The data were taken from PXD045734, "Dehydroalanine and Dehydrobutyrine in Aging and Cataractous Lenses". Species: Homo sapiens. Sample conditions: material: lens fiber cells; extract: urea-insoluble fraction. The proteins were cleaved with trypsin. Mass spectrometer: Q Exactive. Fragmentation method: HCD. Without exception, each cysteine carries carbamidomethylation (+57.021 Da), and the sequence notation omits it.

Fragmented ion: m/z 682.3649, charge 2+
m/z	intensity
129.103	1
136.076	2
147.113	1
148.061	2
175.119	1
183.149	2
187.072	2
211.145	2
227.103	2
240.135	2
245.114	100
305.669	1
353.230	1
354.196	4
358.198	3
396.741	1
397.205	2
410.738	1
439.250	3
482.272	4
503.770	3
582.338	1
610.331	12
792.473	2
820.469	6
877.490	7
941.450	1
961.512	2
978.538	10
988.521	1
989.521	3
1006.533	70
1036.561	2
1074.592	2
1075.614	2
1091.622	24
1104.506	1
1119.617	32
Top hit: RPVEQPLGEIPE (firm, 99%)
Modified residues: none | Chemical formula: C60H98N16O20 | Precursor error: +0.7 ppm | Bond coverage: 9 of 11 | Protein: Gap junction alpha-8 protein (GJA8, P48165) | Species: Homo sapiens | Precursor neutral mass: 1362.715 Da | Order taken from the database: R1-V3
Matched peaks:
y_1: 148.061
internal PL-CO: 183.149
internal GE: 187.072
internal PL: 211.145
y_2-H2O: 227.103
y_2: 245.114
b_3: 353.230
b_6++: 354.196
y_3: 358.198
b_7++: 410.738
b_8++: 439.250
b_4: 482.272
b_9++: 503.770
a_5: 582.338
b_5: 610.331
a_7: 792.473
b_7: 820.469
b_8: 877.490
a_9: 978.538
b_9-H2O: 988.521
b_9: 1006.533
a_10: 1091.622
b_10: 1119.617